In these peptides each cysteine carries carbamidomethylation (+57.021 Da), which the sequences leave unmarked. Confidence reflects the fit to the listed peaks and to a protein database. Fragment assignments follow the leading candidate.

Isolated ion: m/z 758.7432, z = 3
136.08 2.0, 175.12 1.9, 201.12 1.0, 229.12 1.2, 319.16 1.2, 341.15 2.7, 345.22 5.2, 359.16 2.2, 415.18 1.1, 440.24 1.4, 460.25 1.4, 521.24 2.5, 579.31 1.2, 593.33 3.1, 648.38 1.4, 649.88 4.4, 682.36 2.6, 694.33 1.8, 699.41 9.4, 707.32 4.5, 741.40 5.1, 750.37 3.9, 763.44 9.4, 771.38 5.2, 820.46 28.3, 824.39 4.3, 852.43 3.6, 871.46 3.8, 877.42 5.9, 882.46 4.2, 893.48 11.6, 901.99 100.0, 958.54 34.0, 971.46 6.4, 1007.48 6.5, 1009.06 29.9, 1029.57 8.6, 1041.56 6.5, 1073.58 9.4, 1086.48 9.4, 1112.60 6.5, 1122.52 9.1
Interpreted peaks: 136.08: immonium Y; 175.12: y1; 341.15: b4-H2O; 359.16: b4; 440.24: y3; 593.33: y9(2+); 649.88: y10(2+); 682.36: y5; 699.41: y11(2+); 763.44: y12(2+); 820.46: y13(2+); 893.48: y14-NH3(2+); 901.99: y14(2+); 958.54: y15(2+); 1009.06: y16(2+); 1029.57: y8; 1073.58: y17(2+)
ID: GAETIYNQVIRPHLLEHQR
Confidence: near certain
Next best: none close
PTMs: none | Molecular formula: C100H160N32O29 | Precursor mass error: +2.1 ppm | Explained intensity: 72% | Cleavages seen: 13 of 18 | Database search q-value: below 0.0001 | Protein: TB2/DP1, HVA22 family protein (BN1205_077410, B9PLF1) | Position in protein: 152-170 | Measured neutral mass: 2273.208 Da | Stretches of unproven order: G1-A2, P12-L14, L15-E16, H17-Q18

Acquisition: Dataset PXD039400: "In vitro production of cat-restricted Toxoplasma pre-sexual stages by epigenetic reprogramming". The study covers Homo sapiens and Toxoplasma gondii RH. Sample conditions: strain: RH AP2XII-1 mAID / AP2XI-2 mAID; material: infected human foreskin fibroblast cells; genotype: AP2XII-1 and AP2XI-2 conditional double knockdown (auxin-inducible degron); treatment: indole-3-acetic acid (AP2 depletion); time: 48 h; medium: DMEM with 10% fetal bovine serum. Proteins were subjected to digestion with trypsin. Run on Q Exactive HF.